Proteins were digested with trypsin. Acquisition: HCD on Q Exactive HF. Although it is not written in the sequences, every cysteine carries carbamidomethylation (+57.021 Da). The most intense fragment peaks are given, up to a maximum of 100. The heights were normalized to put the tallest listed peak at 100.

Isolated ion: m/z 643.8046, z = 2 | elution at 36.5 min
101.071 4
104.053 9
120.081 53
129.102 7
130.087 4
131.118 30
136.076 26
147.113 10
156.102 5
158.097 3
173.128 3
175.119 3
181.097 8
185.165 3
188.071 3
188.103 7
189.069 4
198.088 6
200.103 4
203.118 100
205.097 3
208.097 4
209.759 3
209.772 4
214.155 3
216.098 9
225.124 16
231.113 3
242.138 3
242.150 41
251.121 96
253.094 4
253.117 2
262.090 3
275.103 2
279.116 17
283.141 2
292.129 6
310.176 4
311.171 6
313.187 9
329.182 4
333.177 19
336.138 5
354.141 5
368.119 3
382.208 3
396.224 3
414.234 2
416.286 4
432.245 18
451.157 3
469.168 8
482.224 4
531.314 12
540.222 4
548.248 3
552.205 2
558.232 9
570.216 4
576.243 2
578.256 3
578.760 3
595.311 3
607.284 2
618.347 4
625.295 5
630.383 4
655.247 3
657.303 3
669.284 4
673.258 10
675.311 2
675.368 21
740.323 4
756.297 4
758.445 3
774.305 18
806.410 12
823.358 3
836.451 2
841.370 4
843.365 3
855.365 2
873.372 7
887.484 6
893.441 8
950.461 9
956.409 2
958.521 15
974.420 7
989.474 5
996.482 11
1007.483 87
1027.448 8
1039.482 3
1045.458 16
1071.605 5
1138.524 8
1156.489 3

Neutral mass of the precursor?
It is 1285.595 Da, since (m/z − 1.00728) × 2 gives that value.

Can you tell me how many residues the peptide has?
Peptide length = 11 residues.

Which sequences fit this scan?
{"LQATVTN(deam)HDTW": "very high"}

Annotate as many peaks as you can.
immonium Q = 101.07, y(1) = 205.10, a(2) = 214.16, b(2)-17 = 225.12, b(2) = 242.15, b(3) = 313.19, b(4)-18 = 396.22, b(4) = 414.23, y(4)-18 = 540.22, y(4) = 558.23, y(10)-18^2 = 578.26, y(10)-18^2+i = 578.76, y(5)-18 = 655.25, y(5) = 673.26, y(6)-18 = 756.30, y(6) = 774.31, y(7)-18 = 855.37, y(7) = 873.37, y(8)-18 = 956.41, y(8) = 974.42, y(9)-18 = 1027.45, y(9) = 1045.46, y(10)-17 = 1156.49

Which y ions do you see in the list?
y1, y4, y5, y6, y7, y8 and y9.

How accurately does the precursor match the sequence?
Error +0.6 ppm vs. calculated m/z 643.8042.

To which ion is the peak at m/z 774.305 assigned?
m/z 774.305 represents y(6), namely the last 6 residues (TNHDTW), charge 1+.